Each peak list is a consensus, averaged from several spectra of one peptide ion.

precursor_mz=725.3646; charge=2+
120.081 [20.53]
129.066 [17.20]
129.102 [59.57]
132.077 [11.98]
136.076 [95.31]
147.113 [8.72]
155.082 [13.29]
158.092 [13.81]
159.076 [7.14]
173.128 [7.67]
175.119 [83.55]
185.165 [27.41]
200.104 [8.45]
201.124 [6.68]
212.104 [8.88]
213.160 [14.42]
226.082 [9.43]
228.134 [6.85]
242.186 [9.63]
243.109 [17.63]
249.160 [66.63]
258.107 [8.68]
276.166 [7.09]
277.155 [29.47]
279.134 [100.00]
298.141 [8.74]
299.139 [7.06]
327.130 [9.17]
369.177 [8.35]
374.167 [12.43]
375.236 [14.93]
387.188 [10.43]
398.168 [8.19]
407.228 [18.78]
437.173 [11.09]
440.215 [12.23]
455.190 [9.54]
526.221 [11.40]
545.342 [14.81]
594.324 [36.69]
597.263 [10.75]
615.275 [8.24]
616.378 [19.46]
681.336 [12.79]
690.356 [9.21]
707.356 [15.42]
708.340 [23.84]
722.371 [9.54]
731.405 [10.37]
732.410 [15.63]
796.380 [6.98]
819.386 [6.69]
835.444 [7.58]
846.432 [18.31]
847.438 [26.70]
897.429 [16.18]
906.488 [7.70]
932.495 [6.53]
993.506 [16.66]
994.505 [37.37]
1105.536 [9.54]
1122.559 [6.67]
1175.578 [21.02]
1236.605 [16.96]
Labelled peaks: 279.13: y2 +PY, 407.23: y3 +K, 722.37: y6 +DSL, 835.44: y7 +I, 906.49: y8 +A, 129.07: b2 +AG, 200.10: b3 +A, 615.28: b8, 1175.58: y11-H2O, 681.34: y14-NH3++, 455.19: b6-H2O, 526.22: b7-H2O, 597.26: b8-H2O, 258.11: internal DAA, 387.19: internal AIDS, 136.08: imm. Y
What it could be: {"AGAGTDAAIDSLKPY": "99%"}
Molecular formula: C63H100N16O23; Calculated monoisotopic mass: 1448.7147 Da; Bond coverage: 7 of 14; Order not shown by the fragments: A1-G2, G4-A7, D10-L12, P14-Y15

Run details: The sample analysed here came from Escherichia coli. The experiment used HCD for fragmentation.